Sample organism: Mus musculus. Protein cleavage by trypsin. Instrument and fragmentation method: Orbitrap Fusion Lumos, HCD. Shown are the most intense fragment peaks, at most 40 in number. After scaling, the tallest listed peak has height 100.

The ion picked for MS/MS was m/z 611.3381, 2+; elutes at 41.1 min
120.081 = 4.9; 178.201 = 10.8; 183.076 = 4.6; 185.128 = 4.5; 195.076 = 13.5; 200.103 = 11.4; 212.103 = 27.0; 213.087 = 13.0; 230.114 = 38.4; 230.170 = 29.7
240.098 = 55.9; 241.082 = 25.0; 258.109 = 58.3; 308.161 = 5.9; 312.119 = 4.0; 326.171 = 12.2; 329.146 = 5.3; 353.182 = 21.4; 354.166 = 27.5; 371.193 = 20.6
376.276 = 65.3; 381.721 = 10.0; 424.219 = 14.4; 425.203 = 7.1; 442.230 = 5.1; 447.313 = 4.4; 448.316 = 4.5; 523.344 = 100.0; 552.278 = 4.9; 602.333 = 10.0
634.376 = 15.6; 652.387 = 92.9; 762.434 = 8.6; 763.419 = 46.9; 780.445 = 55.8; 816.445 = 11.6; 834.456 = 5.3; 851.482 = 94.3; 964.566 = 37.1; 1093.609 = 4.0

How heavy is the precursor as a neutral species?
With 1.00728 as the proton mass, (m/z − 1.00728) × 2 = 1220.662 Da.

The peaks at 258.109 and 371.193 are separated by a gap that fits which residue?
It works out to 113.084, which fits leucine or isoleucine (L/I) (residue mass 113.084).

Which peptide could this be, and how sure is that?
QEIAQEFK(tmt) 99%

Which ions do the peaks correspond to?
523.34 (y(2)) | 851.48 (y(5)) | 652.39 (y(3)) | 376.28 (y(1)) | 258.11 (b(2)) | 240.10 (b(2)-H2O) | 780.45 (y(4)) | 763.42 (y(4)-NH3) | 230.11 (a(2)) | 964.57 (y(6)) | 230.17 (cleaved tag) | 354.17 (b(3)-NH3) | 241.08 (b(2)-NH3) | 353.18 (b(3)-H2O) | 371.19 (b(3)) | 634.38 (y(3)-H2O) | 424.22 (b(4)-H2O) | 200.10 (int(AQ)) | 602.33 (precursor-H2O^2) | 381.72 (y(4)-H2O^2) | 762.43 (y(4)-H2O) | 425.20 (b(4)-NH3) | 329.15 (int(AQE)) | 834.46 (y(5)-NH3) | 442.23 (b(4)) | 552.28 (b(5)-H2O) | 120.08 (Imm-F) | 185.13 (int(IA)) | 1093.61 (y(7))